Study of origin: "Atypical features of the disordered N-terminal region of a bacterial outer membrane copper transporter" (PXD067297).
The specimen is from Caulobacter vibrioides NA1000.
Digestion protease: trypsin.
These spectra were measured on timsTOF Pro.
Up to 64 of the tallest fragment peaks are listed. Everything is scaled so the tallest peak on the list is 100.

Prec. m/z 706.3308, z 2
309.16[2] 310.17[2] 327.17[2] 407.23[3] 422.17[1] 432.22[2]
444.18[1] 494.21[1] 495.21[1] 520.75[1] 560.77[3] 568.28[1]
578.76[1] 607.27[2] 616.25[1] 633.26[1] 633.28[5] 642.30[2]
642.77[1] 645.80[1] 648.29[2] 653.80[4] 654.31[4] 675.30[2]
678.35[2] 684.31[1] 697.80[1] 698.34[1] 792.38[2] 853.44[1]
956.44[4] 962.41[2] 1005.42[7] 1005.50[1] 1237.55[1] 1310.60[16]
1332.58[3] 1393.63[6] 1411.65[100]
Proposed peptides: {"TPGAEYDRDPYK": 0.99}
Mods: none
Chemical formula: C62H90N16O22
Calculated monoisotopic mass: 1410.6416 Da
Error: +3.9 ppm
Share of listed intensity explained: 24%
Cleavages seen: 9 of 11
Protein match: Uncharacterized protein (CCNA_02565, A0A0H3CAU9)
Protein positions: 111-122
Organism: Caulobacter vibrioides
Residues the ladder does not order: Y6-D7, R8-D9
Matched peaks:
m/z 309.16: b4-H2O
m/z 310.17: y2
m/z 327.17: b4
m/z 407.23: y3
m/z 494.21: b9-H2O^2+
m/z 578.76: y9^2+
m/z 607.27: y10^2+
m/z 633.28: b11^2+
m/z 678.35: y5
m/z 697.80: precursor-NH3^2+
m/z 956.44: y7
m/z 1005.42: b9
m/z 1310.60: y11